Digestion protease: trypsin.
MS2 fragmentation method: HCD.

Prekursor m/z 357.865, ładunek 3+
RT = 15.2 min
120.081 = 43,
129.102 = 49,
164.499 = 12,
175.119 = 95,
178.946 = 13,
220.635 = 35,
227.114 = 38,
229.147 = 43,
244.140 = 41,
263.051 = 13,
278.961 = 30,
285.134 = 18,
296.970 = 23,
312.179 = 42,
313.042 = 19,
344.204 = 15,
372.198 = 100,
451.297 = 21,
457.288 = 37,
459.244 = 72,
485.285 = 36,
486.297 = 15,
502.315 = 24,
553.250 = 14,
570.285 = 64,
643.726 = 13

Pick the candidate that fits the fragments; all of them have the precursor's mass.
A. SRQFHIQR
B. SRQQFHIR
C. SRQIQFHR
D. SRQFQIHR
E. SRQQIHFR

Answer: C (SRQIQFHR).

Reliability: 0.99
Assigned peaks:
mz,ion
120.081,imm(F)
175.119,y1+
227.114,b2-NH3+
244.140,b2+
285.134,int(FH)
312.179,y2+
344.204,a3+
372.198,b3+
457.288,a4+
459.244,y3+
485.285,b4+
570.285,y4-NH3+